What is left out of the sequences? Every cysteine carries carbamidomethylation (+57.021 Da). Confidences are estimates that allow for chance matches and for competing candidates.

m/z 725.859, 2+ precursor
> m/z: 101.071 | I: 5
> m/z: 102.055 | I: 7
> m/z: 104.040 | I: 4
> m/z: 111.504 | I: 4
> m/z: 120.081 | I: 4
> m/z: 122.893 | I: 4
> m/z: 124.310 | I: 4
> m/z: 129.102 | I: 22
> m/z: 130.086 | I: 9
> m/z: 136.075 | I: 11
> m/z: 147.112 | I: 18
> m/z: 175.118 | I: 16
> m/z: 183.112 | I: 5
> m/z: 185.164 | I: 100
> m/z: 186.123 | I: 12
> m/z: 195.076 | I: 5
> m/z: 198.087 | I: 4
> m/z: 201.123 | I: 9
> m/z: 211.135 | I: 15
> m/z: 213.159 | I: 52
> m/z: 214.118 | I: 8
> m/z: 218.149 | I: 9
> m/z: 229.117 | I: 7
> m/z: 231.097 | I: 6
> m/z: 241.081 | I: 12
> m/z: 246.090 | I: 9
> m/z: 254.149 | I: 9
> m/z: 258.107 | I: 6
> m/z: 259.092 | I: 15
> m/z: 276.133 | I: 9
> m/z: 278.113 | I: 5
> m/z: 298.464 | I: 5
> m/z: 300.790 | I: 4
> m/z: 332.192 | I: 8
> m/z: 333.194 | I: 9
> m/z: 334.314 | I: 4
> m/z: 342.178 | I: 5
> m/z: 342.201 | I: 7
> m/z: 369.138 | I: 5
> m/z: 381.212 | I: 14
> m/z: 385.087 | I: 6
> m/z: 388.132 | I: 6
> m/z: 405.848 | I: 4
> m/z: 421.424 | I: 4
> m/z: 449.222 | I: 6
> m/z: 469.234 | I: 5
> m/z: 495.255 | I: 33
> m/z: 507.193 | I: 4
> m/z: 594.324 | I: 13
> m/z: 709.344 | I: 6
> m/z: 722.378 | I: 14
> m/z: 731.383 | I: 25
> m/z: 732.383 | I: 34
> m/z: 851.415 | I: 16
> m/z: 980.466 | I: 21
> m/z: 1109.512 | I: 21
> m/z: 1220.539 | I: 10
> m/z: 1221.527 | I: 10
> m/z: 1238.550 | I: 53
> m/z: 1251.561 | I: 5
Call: IVEEEEQVNYAK [confident]
Modifications: none
Elemental formula: C63H99N15O24
Theoretical neutral mass: 1449.6987 Da
Matched intensity: 70%
Protein match: Iodotyrosine deiodinase (LOC116302595, A0A6P8IN43)
Location: 150-161
Residues the ladder does not order: I1-V2
Ion assignments: 147.112 -> y1 | 218.149 -> y2 | 381.212 -> y3 | 495.255 -> y4 | 594.324 -> y5 | 722.378 -> y6 | 851.415 -> y7 | 980.466 -> y8 | 1109.512 -> y9 | 1238.550 -> y10 | 213.159 -> b2 | 342.201 -> b3 | 129.102 -> y1-H2O | 130.086 -> y1-NH3 | 201.123 -> y2-NH3 | 1220.539 -> y10-H2O | 1221.527 -> y10-NH3 | 185.164 -> a2 | 186.123 -> VN-CO internal | 214.118 -> VN internal | 229.117 -> VE internal | 231.097 -> EE-CO internal | 241.081 -> EE-H2O internal | 258.107 -> EQ internal | 259.092 -> EE internal | 278.113 -> NY internal | 342.178 -> QVN internal | 388.132 -> EEE internal | 101.071 -> imm Q | 102.055 -> imm E | 136.075 -> imm Y

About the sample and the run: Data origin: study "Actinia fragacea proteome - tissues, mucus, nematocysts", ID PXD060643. Derived from Actinia fragacea. Protein cleavage by trypsin. Analysis was carried out on Q Exactive HF.